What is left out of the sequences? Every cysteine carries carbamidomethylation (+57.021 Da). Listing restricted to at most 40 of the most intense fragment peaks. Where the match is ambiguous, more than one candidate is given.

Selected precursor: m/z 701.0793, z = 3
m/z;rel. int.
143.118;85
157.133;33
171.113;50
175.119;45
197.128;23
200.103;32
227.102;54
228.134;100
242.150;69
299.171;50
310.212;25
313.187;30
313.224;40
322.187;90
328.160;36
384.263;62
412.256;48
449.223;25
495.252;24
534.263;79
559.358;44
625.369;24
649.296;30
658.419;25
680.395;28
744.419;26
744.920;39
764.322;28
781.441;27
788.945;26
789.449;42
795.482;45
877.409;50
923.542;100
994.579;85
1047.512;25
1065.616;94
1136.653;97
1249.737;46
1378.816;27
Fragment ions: {"143.118": "a2", "171.113": "b2", "175.119": "y1", "200.103": "int(AQ)", "228.134": "b3", "242.150": "int(QL)", "313.187": "int(IAQ)", "328.160": "int(AQQ)", "384.263": "a5", "412.256": "b5", "559.358": "y5", "625.369": "y13²⁺", "658.419": "y6", "680.395": "y14-H2O²⁺", "744.419": "y15-H2O²⁺", "744.920": "y15-NH3²⁺", "788.945": "y16²⁺", "789.449": "y16²⁺+i", "795.482": "y7", "923.542": "y9", "994.579": "y10", "1065.616": "y11", "1136.653": "y12", "1249.737": "y13"}
Sequence: GIGLAIAQQLAAAGAHVVLTAR
Posterior probability: 0.99
Elemental formula: C93H161N29O26 | Monoisotopic mass: 2100.2168 Da | Cleavages seen: 13 of 21 | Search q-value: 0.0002 | Observed mass: 2100.216 Da | Residues the ladder does not order: G1-I2, L4-A5, A7-Q9, G14-A15, V18-A21

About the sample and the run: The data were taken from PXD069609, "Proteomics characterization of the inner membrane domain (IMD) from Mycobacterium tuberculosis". Taxonomy: Mycobacterium tuberculosis TBR27. The sample: material: inner membrane domain fraction; medium: Middlebrook 7H9 with OADC. enzyme=trypsin. Instrument used: Q Exactive.